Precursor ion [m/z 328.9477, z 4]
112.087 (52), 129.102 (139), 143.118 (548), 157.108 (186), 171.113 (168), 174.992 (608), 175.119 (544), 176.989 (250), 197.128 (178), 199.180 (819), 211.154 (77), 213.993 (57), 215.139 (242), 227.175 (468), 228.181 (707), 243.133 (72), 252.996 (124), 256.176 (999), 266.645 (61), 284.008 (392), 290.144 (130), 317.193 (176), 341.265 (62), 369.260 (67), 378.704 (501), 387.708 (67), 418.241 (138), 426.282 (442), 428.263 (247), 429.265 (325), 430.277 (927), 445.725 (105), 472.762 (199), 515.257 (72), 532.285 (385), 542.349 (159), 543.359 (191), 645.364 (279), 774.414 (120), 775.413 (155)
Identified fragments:
  112.09 R-NH3 immonium
  143.12 int(LG-CO)
  157.11 y1-H2O
  171.11 int(LG)
  175.12 y1
  215.14 int(LE-CO)
  228.18 a2
  243.13 int(LE)
  256.18 b2
  266.65 y4++
  290.14 y2
  341.27 a3
  369.26 b3
  378.70 y6-H2O++
  387.71 y6++
  418.24 y3
  426.28 b4
  472.76 y8++
  515.26 y4-NH3
  532.29 y4
  645.36 y5
  774.41 y6
Call: RVLGLELNKDR
ID confidence: near certain
Modified residues: none
Calculated mass: 1311.7623 Da
Error: -0.4 ppm
Intensity explained: 53%
Source protein: DNA excision repair protein ERCC-8 (ERCC8, Q13216)
Organism: Homo sapiens
Precursor neutral mass: 1311.762 Da
Residues the ladder does not order: R1-V2

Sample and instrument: Taxonomy: Homo sapiens. Digestion: trypsin. Fragmentation was carried out by HCD.